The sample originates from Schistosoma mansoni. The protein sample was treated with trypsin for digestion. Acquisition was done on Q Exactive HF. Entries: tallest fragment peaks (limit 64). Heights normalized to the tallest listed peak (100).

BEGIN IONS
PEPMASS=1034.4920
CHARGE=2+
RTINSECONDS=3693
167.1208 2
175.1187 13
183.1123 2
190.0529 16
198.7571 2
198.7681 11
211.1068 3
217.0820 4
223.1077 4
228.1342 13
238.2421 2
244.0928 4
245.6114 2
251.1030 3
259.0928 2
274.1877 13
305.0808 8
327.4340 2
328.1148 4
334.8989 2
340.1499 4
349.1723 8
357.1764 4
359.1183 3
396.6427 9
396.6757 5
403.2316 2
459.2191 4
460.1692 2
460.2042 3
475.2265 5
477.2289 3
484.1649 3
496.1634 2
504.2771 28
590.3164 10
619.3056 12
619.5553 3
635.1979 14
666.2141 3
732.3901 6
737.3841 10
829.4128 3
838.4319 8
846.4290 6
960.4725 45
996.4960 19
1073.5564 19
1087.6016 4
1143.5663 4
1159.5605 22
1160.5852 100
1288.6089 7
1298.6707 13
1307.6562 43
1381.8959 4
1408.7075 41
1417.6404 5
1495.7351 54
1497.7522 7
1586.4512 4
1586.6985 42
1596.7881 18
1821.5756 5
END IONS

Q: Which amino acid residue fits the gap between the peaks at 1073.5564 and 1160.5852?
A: Here the gap is 87.0288, a match for serine (S) with its residue mass of 87.0320.

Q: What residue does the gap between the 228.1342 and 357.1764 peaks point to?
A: With a residue mass of 129.0426, glutamate (E) matches the gap of 129.0422.

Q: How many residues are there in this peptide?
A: Peptide length = 18 residues.

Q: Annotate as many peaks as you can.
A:
- 175.1187: y1
- 274.1877: y2
- 403.2316: y3
- 504.2771: y4
- 619.3056: y5
- 732.3901: y6
- 846.4290: y7
- 960.4725: y8
- 1073.5564: y9
- 1160.5852: y10
- 1307.6562: y11
- 1408.7075: y12
- 1495.7351: y13
- 1596.7881: y14
- 228.1342: b2
- 357.1764: b3
- 829.4128: y7-NH3
- 1143.5663: y10-NH3
- 211.1068: b2-NH3
- 340.1499: b3-NH3
- 217.0820: internal-DT
- 244.0928: internal-NE
- 359.1183: internal-NED
- 460.1692: internal-NEDT

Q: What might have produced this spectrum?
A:
* LNEDTSTFSLNNLDTEVR (prob. 0.99)

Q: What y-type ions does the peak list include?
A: y1, y2, y3, y4, y5, y6, y7, y8, y9, y10, y11, y12, y13 and y14.